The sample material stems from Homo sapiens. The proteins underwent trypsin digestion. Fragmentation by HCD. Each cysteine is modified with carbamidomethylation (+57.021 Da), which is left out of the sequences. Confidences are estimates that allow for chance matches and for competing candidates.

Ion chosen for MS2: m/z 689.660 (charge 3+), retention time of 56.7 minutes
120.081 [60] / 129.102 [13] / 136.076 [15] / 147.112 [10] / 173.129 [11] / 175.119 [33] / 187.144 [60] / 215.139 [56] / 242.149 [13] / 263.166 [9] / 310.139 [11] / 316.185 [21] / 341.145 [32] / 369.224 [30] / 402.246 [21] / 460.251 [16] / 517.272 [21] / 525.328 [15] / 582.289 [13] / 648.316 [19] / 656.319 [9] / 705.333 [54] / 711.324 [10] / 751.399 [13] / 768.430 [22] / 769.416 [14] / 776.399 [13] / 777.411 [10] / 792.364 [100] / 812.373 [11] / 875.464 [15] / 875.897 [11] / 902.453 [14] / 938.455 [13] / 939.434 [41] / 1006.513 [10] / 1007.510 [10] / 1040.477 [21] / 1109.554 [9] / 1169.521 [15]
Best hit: TLTPAGDLQ[Deamidated]ETFSGMDQVR
Match confidence: 0.55
Runners-up: TLTPAGDLQETFSGMDQVR picked at isotope +1 0.45
Either deamidation, or the instrument picked a heavier isotope.
Protein match: Presequence protease, mitochondrial (PITRM1, Q5JRX3)
Interpreted peaks (top candidate):
m/z 120.081: imm(F)
m/z 175.119: y1
m/z 187.144: a2
m/z 215.139: b2
m/z 316.185: b3
m/z 341.145: PAGD internal
m/z 402.246: y3
m/z 517.272: y4
m/z 648.316: y5
m/z 656.319: b7
m/z 705.333: y6
m/z 751.399: b8-H2O
m/z 769.416: b8
m/z 792.364: y7
m/z 939.434: y8
m/z 1040.477: y9
m/z 1169.521: y10